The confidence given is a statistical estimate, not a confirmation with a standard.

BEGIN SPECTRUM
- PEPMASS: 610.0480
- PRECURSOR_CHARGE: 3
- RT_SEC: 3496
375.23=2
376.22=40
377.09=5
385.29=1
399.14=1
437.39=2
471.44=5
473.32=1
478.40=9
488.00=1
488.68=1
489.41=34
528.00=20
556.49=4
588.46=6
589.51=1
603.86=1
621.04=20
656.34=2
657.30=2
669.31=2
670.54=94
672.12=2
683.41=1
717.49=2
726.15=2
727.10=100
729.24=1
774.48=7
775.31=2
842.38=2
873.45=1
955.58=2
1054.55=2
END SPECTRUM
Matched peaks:
y(1) 376.22
y(1) 13C 377.09
b(7)++ 478.40
y(2) 489.41
b(8)++ 528.00
b(9)++ 556.49
y(3) 588.46
y(3) 13C 589.51
b(10)++ 621.04
b(4) 657.30
b(11)++ 670.54
b(12)++ 727.10
y(5) 774.48
y(5) 13C 775.31
b(7) 955.58
Top candidate: (+229.16)-LQSVGQIVGEVLK(+229.16)
Match confidence: secure
PTMs: a TMT 6/10/11-plex tag on the N-terminus and a TMT 6/10/11-plex tag on K13
Formula: C77[13C]8H148N18[15N]2O23
Bond coverage: 7 of 12
Source protein: 26S proteasome regulatory subunit 10B (PSMC6, P62333)
Protein's organism: Homo sapiens
Precursor neutral mass: 1827.122 Da
Order not shown by the fragments: L1-V4, G5-I7

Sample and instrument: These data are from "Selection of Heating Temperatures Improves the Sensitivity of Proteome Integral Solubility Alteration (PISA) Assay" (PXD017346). The sample under study is from Homo sapiens. Sample conditions: material: cell line lysate. Proteins were proteolysed with trypsin. The instrument was Orbitrap Fusion, and the fragmentation method was CID. Expect fragment mass errors of up to 0.5 m/z.